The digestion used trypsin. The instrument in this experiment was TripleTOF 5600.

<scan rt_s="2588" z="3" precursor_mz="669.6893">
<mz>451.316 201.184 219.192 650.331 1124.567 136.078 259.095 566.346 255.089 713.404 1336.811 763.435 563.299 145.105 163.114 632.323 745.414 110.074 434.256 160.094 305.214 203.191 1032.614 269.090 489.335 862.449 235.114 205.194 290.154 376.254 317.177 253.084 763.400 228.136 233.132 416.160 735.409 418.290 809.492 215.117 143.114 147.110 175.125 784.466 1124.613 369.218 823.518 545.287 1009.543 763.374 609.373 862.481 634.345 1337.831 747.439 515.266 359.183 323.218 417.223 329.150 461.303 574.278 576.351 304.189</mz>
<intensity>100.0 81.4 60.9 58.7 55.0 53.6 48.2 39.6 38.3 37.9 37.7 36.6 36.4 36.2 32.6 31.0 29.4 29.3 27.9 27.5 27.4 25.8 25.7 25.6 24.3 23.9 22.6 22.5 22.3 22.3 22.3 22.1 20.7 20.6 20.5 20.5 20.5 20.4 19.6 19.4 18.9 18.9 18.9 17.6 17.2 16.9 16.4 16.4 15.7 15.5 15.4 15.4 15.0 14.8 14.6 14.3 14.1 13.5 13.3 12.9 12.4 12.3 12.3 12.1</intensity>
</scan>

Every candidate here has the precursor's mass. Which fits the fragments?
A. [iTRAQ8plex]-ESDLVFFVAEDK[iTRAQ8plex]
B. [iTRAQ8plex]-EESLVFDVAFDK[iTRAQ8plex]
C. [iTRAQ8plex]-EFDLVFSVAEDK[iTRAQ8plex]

Pick B, [iTRAQ8plex]-EESLVFDVAFDK[iTRAQ8plex]. Number of matched b and y ions: 3 for A, 11 for B and 3 for C.

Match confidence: 99%
Assignments: 305.214 [whole tag], 434.256 [b1], 451.316 [y1], 545.287 [b2-H2O], 563.299 [b2], 566.346 [y2], 632.323 [b3-H2O], 650.331 [b3], 713.404 [y3], 745.414 [b4-H2O], 763.400 [b4], 784.466 [y4], 862.481 [b5], 1009.543 [b6], 1124.567 [b7]